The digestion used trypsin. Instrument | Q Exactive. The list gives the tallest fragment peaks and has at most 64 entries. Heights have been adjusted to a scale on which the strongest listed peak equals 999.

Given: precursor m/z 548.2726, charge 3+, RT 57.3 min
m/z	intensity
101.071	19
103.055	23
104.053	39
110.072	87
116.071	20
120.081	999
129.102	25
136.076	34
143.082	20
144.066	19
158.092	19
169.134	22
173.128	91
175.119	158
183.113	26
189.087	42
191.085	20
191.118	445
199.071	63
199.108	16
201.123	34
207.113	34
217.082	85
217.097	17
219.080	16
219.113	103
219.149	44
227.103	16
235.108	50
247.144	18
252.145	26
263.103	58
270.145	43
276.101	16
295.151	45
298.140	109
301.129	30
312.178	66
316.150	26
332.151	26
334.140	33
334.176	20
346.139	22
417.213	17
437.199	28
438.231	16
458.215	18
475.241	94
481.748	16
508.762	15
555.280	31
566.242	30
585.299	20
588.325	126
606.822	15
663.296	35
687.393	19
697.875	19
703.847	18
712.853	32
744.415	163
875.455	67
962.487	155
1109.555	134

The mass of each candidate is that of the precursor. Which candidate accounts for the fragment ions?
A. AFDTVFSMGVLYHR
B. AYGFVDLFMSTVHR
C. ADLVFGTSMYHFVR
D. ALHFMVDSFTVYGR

Option A. Count the b and y ions that match: 15 for A, 3 for B, 1 for C and 1 for D.

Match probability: 99%
Peak labels: 104.05 (imm M); 110.07 (imm H); 120.08 (imm F); 136.08 (imm Y); 158.09 (y(1)-NH3+); 173.13 (int(TV-CO)); 175.12 (y(1)+); 183.11 (int(TV-H2O)); 189.09 (int(DT-CO)); 191.09 (int(SM-CO)); 191.12 (a(2)+); 199.07 (int(DT-H2O)); 201.12 (int(TV)); 207.11 (int(FS-CO)); 217.08 (int(DT)); 217.10 (int(FS-H2O)); 219.08 (int(SM)); 219.11 (b(2)+); 219.15 (int(VF-CO)); 235.11 (int(FS)); 247.14 (int(VF)); 263.10 (int(FD)); 276.10 (int(SMG)); 295.15 (y(2)-NH3+); 298.14 (int(DTV-H2O)); 301.13 (int(YH)); 312.18 (y(2)+); 316.15 (int(DTV)); 334.14 (b(3)+); 334.18 (int(VFS)); 438.23 (y(7)++); 458.22 (y(3)-NH3+); 475.24 (y(3)+); 481.75 (y(8)++); 555.28 (y(9)++); 588.33 (y(4)+); 687.39 (y(5)+); 703.85 (y(12)-H2O++); 712.85 (y(12)++); 744.42 (y(6)+); 875.46 (y(7)+); 962.49 (y(8)+); 1109.56 (y(9)+)